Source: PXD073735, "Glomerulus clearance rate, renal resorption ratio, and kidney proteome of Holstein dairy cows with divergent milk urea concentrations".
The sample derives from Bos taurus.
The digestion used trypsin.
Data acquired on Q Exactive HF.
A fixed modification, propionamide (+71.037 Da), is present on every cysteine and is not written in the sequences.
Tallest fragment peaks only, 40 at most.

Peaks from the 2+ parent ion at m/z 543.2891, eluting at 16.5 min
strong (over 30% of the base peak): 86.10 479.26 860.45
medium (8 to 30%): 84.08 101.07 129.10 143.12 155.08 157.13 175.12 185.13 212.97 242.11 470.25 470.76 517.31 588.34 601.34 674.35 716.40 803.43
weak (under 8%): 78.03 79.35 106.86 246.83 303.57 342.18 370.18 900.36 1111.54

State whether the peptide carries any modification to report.
No, nothing to report.

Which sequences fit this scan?
GAPGSGAAAATVR
Reliability: 0.99

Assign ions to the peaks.
| m/z | ion |
|---|---|
| 175.12 | y_1 |
| 517.31 | y_5 |
| 588.34 | y_6 |
| 716.40 | y_8 |
| 803.43 | y_9 |
| 860.45 | y_10 |
| 479.26 | y_11++ |
| 370.18 | b_5 |
| 470.25 | y_11-H2O++ |
| 101.07 | a_2 |
| 342.18 | a_5 |
| 155.08 | internal-PG |
| 242.11 | internal-PGS |

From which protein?
Conserved oligomeric Golgi complex subunit 5 (COG5, A0AAA9TFK3), residues 14 to 26.